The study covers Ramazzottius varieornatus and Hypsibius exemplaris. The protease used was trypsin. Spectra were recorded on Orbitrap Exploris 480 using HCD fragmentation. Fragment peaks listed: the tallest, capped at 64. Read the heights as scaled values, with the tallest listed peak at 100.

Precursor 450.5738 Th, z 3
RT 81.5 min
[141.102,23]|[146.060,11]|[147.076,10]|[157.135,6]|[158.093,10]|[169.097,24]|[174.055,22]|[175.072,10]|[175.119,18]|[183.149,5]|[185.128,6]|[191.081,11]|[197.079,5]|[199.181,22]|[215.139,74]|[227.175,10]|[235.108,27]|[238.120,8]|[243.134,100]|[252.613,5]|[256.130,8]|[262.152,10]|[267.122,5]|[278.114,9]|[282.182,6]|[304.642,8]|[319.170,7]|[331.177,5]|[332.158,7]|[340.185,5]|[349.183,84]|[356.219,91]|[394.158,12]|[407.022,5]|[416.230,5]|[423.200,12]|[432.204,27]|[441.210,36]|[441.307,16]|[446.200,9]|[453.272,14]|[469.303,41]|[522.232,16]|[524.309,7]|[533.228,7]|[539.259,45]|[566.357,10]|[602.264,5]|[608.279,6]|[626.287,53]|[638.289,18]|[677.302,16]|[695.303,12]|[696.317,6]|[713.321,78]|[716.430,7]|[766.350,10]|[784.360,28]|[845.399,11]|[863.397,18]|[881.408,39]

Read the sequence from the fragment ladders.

For the precursor at m/z 450.5738 in charge state 3+, the neutral mass is 1348.700 Da.

y series from the C-terminal end, starting value H2O + H+ (19.018):
y1 175.119: +156.101 = R
y2 262.152: +87.033 = S
y3 349.183: +87.031 = S
y4 539.259: +190.076 = W(+3.99)
y5 626.287: +87.028 = S
y6 713.321: +87.034 = S
y7 784.360: +71.039 = A
y8 881.408: +97.048 = P
Last y ion to whole peptide (MH+): 468.30 = a gap of unknown composition

b ions, from the N-terminus, starting at a proton (1.007):
b2 243.134: +242.127 = tentatively E + L/I, or K + N, order unknown
b3 356.219: +113.085 = L/I
b4 469.303: +113.084 = L/I
b5 566.357: +97.054 = P

That gives {242.127}LLPASSW[Trp->Kynurenin]SSR; these steps do not settle the rest. Read L as L or I.

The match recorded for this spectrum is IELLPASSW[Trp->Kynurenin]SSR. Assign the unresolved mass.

Gap 242.127 -> IE (242.127)
Whole peptide: calculated 1348.699 Da, measured 1348.700.

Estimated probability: 90%
Marked peaks:
- 243.134: b2
- 356.219: b3
- 349.183: y3
- 713.321: y6
- 215.139: a2
- 626.287: y5
- 539.259: y4
- 469.303: b4
- 881.408: y8
- 441.210: y8²⁺
- 784.360: y7
- 432.204: y8-H2O²⁺
- 169.097: internal PA
- 141.102: internal PA-CO
- 199.181: internal LL-CO
- 863.397: y8-H2O
- 175.119: y1
- 441.307: a4
- 522.232: y4-NH3
- 453.272: internal ELLP
- 766.350: y7-H2O
- 158.093: y1-NH3
- 566.357: b5
- 262.152: y2
- 147.076: internal SS-CO
- 227.175: internal LL
- 175.072: internal SS
- 278.114: internal SW[Trp->Kynurenin]
- 304.642: y5-H2O²⁺
- 238.120: internal PAS-H2O
- 256.130: internal PAS
- 332.158: y3-NH3
- 282.182: internal LPA
- 608.279: y5-H2O
- 331.177: y3-H2O